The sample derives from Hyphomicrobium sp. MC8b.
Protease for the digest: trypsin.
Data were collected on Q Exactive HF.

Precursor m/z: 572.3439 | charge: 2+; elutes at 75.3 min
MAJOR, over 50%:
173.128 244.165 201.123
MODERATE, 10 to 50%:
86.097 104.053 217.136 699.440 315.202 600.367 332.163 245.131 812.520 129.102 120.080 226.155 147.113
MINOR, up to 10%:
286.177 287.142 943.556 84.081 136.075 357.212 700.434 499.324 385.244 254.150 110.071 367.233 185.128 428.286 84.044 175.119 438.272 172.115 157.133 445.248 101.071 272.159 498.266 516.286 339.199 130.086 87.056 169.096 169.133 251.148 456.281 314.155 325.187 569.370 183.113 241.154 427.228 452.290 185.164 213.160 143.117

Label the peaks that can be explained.
m/z 147.11: y1+
m/z 244.17: y2+
m/z 315.20: y3+
m/z 428.29: y4+
m/z 499.32: y5+
m/z 600.37: y6+
m/z 699.44: y7+
m/z 812.52: y8+
m/z 943.56: y9+
m/z 201.12: b2+
m/z 332.16: b3+
m/z 445.25: b4+
m/z 129.10: y1-H2O+
m/z 130.09: y1-NH3+
m/z 226.16: y2-H2O+
m/z 183.11: b2-H2O+
m/z 314.16: b3-H2O+
m/z 173.13: a2+
m/z 157.13: int(AL-CO)
m/z 169.10: int(AP)
m/z 185.13: int(AL)
m/z 185.16: int(LV-CO)
m/z 213.16: int(LV)
m/z 217.14: int(LM-CO)
m/z 245.13: int(LM)
m/z 254.15: int(VTA-H2O)
m/z 272.16: int(VTA)
m/z 286.18: int(TAL)
m/z 357.21: int(TALA)
m/z 385.24: int(LVTA)
m/z 84.08: imm. K-NH3
m/z 86.10: imm. L/I
m/z 104.05: imm. M

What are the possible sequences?
SLMLVTALAPK
Certainty: near certain, 99%
Also possible: nothing close

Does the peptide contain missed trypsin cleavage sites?
No.